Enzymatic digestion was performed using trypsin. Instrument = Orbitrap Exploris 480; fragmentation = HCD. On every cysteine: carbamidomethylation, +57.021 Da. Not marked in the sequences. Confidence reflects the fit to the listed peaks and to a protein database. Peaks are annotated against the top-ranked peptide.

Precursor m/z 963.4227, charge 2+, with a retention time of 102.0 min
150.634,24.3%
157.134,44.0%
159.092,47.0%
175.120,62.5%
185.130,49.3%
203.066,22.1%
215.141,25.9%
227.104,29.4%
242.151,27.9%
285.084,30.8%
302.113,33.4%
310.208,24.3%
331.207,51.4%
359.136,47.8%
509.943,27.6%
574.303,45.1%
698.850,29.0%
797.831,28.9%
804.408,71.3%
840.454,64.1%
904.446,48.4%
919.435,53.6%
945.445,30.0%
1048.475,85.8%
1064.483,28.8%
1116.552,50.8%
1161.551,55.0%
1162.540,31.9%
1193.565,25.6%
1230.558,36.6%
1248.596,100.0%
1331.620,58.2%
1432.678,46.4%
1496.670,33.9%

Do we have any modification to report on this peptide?
Yes, namely oxidation on M6.

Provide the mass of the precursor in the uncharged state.
The expression (m/z − 1.00728) × 2 evaluates to 1924.831 Da.

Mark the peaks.
1248.596 (y11), 1048.475 (y9), 804.408 (y7), 175.120 (y1), 1161.551 (y10), 919.435 (y8), 331.207 (y3), 359.136 (b3), 159.092 (immonium W), 1432.678 (y13-CH4SO), 574.303 (y5), 1496.670 (y13), 302.113 (b2)

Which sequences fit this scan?
WDGATM[+15.9949]SLEDMVNEGVR (prob. 0.99)

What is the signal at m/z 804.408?
The ion at m/z 804.408 is y7, corresponding to the last 7 residues (MVNEGVR), charge 1+.

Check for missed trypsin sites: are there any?
Count: 0.

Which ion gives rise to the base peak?
Peak m/z 1248.596 -> y11: the last 11 residues (SLEDMVNEGVR), charge 1+.